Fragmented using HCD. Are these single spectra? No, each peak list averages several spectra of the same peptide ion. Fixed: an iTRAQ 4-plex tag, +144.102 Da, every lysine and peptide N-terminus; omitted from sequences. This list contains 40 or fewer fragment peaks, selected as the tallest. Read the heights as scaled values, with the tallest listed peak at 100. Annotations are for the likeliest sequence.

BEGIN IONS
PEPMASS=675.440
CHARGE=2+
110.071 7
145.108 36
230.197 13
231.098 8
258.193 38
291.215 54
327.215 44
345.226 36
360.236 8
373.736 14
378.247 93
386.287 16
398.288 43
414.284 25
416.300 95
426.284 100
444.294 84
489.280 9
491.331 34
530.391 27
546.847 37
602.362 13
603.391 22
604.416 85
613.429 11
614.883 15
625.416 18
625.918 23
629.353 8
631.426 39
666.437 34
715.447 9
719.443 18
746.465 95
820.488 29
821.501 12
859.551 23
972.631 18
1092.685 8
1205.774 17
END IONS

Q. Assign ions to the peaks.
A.
- 291.215: y1 +K
- 378.247: y2 +S
- 491.331: y3 +L
- 604.416: y4 +I
- 719.443: y5 +D
- 820.488: y6 +T
- 1092.685: y7 +K
- 546.847: y7++
- 258.193: b1 +I
- 530.391: b2 +K
- 746.465: b4 +TD
- 373.736: b4++
- 859.551: b5 +I
- 972.631: b6 +L
- 360.236: y2-H2O
- 613.429: b3-H2O
- 230.197: a1
- 666.437: parent-H2O++
- 489.280: internal KTD
- 602.362: internal KTDI
- 145.108: cleaved tag
- 821.501: y6 13C

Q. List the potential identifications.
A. IKTDILSK (prob. 99%)

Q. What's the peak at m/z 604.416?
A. The signal at m/z 604.416 corresponds to y4, namely the last 4 residues (ILSK), charge 1+.

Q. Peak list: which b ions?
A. b1, b2, b4, b5 and b6.

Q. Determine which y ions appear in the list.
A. y1, y2, y3, y4, y5, y6 and y7.